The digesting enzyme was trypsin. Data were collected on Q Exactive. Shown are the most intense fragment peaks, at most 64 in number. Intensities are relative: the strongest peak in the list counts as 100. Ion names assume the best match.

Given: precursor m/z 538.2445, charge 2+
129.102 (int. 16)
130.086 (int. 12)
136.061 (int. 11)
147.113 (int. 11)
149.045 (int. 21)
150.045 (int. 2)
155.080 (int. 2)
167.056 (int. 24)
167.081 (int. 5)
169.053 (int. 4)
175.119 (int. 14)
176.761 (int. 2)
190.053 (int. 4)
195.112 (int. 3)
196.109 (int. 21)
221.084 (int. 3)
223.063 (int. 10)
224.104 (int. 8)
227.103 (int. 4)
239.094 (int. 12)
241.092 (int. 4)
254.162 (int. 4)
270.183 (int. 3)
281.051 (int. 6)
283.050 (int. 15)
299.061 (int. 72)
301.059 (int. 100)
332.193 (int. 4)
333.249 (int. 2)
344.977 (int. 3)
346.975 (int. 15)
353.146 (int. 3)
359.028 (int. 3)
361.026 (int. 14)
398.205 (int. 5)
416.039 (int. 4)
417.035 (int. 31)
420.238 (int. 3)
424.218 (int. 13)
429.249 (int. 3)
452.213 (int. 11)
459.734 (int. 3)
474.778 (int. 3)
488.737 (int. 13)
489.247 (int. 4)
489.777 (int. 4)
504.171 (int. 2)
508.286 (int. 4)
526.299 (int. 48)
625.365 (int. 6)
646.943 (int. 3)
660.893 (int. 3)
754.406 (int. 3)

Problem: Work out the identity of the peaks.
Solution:
129.102	y1-H2O
130.086	y1-NH3
147.113	y1
224.104	b3-H3PO4
332.193	y4
353.146	b4-H3PO4
429.249	y5
452.213	b5-H3PO4
526.299	y6
625.365	y7
754.406	y8

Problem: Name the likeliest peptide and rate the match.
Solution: GS[+79.9663]PEVPPGGAK (confident, 99%)

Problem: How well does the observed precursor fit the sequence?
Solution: By calculation the m/z is 538.2446, which means an error of -0.2 ppm.

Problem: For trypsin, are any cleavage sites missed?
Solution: It has none.

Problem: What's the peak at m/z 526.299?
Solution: m/z 526.299 is labelled y6, which refers to the last 6 residues (PPGGAK), charge 1+.